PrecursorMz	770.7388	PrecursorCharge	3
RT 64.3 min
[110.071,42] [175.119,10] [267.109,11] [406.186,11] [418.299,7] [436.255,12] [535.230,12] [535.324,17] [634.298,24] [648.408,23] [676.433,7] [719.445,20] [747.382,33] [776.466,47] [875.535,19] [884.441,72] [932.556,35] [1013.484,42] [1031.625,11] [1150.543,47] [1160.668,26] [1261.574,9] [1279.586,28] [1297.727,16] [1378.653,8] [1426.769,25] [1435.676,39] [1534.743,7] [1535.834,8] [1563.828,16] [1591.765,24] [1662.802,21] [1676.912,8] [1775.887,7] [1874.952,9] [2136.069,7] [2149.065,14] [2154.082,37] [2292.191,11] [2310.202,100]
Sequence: (tmtpro)-MVLAGVGVEHEHLVEC(cam)AR 99%
PTMs: a TMTpro tag on the N-terminus and carbamidomethylation on C16 | Molecular formula: C93[13C]7H165N27[15N]2O29S2 | Precursor mass error: +0.0 ppm | Share of listed intensity explained: 91% | Bond coverage: 16 of 17 | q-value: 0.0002 | Source protein: Mitochondrial-processing peptidase subunit alpha (Pmpca, P20069) | Protein's organism: Rattus norvegicus | Precursor neutral mass: 2309.195 Da | Order not shown by the fragments: C16-A17
Matched peaks:
immonium H	110.071
y1	175.119
int. EH	267.109
y3	406.186
b1	436.255
y4	535.230
b2	535.324
y5	634.298
b3	648.408
b4	719.445
y6	747.382
b5	776.466
b6	875.535
y7	884.441
b7	932.556
y8	1013.484
b8	1031.625
y9	1150.543
b9	1160.668
y10-H2O	1261.574
y10	1279.586
b10	1297.727
y11	1378.653
b11	1426.769
y12	1435.676
y13	1534.743
a12	1535.834
b12	1563.828
y14	1591.765
y15	1662.802
b13	1676.912
y16	1775.887
y17	1874.952
precursor	2310.202

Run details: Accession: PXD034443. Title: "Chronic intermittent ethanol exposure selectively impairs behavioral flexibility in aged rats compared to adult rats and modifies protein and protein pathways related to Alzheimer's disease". Organism of origin: Rattus norvegicus. The sample: material: hippocampus; time: young adult (8 weeks old at start); tmt mix: ethanol gavage and water gavage rats; fraction: 1. The peptides come from proteins digested with trypsin. Instrument = Q Exactive HF.